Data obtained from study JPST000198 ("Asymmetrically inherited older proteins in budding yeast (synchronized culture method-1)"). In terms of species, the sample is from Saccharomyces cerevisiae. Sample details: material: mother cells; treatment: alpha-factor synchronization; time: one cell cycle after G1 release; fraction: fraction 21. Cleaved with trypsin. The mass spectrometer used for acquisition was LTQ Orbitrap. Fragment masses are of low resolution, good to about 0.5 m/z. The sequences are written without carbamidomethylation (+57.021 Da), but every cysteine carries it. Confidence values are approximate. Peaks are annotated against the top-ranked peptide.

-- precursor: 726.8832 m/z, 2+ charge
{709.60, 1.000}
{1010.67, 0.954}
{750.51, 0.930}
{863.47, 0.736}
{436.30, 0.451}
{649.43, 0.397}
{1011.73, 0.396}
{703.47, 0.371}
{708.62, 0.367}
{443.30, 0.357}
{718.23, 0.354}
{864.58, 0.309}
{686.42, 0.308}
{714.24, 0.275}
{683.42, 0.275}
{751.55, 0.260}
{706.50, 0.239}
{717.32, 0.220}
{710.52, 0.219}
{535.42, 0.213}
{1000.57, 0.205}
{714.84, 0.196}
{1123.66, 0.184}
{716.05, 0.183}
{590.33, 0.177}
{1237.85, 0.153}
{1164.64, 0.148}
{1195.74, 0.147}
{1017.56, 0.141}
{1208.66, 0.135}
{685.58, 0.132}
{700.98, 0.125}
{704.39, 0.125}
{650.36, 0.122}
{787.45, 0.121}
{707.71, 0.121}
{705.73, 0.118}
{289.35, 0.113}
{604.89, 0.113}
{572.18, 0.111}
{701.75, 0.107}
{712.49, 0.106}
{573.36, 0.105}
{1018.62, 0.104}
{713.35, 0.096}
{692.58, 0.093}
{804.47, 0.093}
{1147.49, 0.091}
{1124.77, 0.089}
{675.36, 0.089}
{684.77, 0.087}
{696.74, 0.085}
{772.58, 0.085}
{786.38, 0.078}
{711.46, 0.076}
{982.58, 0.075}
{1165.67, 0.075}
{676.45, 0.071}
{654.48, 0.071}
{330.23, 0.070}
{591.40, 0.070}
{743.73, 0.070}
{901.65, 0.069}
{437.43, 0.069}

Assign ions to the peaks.
- 289.35: y2+
- 436.30: y3+
- 535.42: y4+
- 649.43: y5+
- 750.51: y6+
- 863.47: y7+
- 1010.67: y8+
- 1123.66: y9+
- 1237.85: y10+
- 330.23: b3+
- 443.30: b4+
- 590.33: b5+
- 703.47: b6+
- 804.47: b7+
- 1017.56: b9+
- 1164.64: b10+
- 686.42: b6-NH3+
- 786.38: b7-H2O+
- 787.45: b7-NH3+
- 901.65: b8-NH3+
- 1000.57: b9-NH3+
- 718.23: p-H2O++
- 437.43: y3+ isotope
- 591.40: b5+ isotope
- 650.36: y5+ isotope
- 704.39: b6+ isotope
- 751.55: y6+ isotope
- 864.58: y7+ isotope
- 1011.73: y8+ isotope
- 1018.62: b9+ isotope
- 1124.77: y9+ isotope
- 1165.67: b10+ isotope

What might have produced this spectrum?
NTNLFITNVFNR, confident, 99%

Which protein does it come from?
LSM2-LSM8 complex subunit LSM8 (LSM8, P47093), residues 33 to 44.

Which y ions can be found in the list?
y2, y3, y4, y5, y6, y7, y8, y9 and y10.